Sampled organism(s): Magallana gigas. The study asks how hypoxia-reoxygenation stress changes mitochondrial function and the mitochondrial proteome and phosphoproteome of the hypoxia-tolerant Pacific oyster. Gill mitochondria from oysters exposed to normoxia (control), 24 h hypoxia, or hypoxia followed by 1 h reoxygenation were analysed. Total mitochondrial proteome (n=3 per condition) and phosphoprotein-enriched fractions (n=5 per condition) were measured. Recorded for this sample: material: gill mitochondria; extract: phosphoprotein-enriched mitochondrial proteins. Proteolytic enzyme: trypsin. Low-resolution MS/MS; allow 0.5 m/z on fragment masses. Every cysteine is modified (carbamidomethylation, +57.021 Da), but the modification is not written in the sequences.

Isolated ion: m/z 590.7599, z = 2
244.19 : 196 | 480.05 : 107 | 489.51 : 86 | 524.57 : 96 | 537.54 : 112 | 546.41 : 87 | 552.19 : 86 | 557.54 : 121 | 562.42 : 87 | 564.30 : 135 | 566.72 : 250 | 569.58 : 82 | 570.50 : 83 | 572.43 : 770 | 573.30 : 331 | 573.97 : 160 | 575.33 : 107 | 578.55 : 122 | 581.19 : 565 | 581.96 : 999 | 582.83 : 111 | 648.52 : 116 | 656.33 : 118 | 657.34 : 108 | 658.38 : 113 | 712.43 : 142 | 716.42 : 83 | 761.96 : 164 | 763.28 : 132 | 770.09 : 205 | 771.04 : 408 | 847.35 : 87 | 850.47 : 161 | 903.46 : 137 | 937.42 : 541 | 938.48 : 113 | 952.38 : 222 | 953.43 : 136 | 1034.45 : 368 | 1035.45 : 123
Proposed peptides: {"NESSDEKLMQ": "99%"}
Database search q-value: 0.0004
Protein: Integrin beta (A0A8W8ML54)
Protein positions: 790-799
Protein's organism: Magallana gigas
Measured neutral mass: 1179.505 Da
Assignments:
244.19: b2
581.96: parent-H2O++
648.52: y5
763.28: y6
850.47: y7
903.46: b8
937.42: y8
938.48: y8 isotope
1034.45: b9
1035.45: b9 isotope